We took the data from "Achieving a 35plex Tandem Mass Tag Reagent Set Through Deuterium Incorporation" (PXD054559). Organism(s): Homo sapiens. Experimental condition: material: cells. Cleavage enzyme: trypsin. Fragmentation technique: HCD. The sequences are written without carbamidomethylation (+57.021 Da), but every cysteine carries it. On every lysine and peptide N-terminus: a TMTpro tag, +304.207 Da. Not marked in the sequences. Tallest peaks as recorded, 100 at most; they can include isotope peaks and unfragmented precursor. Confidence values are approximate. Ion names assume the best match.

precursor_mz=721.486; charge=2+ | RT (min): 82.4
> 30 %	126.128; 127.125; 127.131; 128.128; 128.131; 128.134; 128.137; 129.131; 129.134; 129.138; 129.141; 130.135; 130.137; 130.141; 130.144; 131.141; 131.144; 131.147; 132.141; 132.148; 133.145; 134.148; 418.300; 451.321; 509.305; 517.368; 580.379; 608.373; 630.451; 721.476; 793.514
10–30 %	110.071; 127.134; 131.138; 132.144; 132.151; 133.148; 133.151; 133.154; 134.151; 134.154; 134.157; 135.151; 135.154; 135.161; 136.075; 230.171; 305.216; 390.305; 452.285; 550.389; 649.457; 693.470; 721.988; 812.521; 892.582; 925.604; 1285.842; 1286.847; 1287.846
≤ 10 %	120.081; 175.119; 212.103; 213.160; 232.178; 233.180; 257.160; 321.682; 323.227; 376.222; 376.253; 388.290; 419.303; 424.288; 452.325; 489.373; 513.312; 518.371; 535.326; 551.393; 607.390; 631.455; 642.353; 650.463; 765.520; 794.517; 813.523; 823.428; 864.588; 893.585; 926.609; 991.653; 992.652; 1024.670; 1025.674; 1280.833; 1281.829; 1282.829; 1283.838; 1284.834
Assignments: 451.321: y1 | 550.389: y2 | 649.457: y3 | 812.521: y4 | 925.604: y5 | 1024.670: y6 | 418.300: b1 | 517.368: b2 | 630.451: b3 | 793.514: b4 | 892.582: b5 | 991.653: b6 | 390.305: a1 | 489.373: a2 | 765.520: a4 | 864.588: a5 | 376.222: internal VLY | 136.075: imm. Y | 305.216: tag ion | 126.128: tag reporter | 127.125: tag reporter | 127.131: tag reporter | 127.134: tag reporter | 128.128: tag reporter | 128.131: tag reporter | 128.134: tag reporter | 128.137: tag reporter | 129.131: tag reporter | 129.134: tag reporter | 129.138: tag reporter | 129.141: tag reporter | 130.135: tag reporter | 130.137: tag reporter | 130.141: tag reporter | 130.144: tag reporter | 131.138: tag reporter | 131.141: tag reporter | 131.144: tag reporter | 131.147: tag reporter | 132.141: tag reporter | 132.144: tag reporter | 132.148: tag reporter | 132.151: tag reporter | 133.145: tag reporter | 133.148: tag reporter | 133.151: tag reporter | 133.154: tag reporter | 134.148: tag reporter | 134.151: tag reporter | 134.154: tag reporter | 134.157: tag reporter | 135.151: tag reporter | 135.154: tag reporter | 135.161: tag reporter | 419.303: b1 isotope | 452.325: y1 isotope | 518.371: b2 isotope | 551.393: y2 isotope | 631.455: b3 isotope | 650.463: y3 isotope | 794.517: b4 isotope | 813.523: y4 isotope | 893.585: b5 isotope | 926.609: y5 isotope | 992.652: b6 isotope | 1025.674: y6 isotope
Rank 1: LVLYVVK
Confidence: 99%
Modified residues: only the fixed ones
Elemental formula: C58[13C]14H122N10[15N]4O15
Bonds covered: 6 of 6
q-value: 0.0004
Source protein: 2-5A-dependent ribonuclease (RNASEL, Q05823)
Residues: 527-533
Order taken from the database: none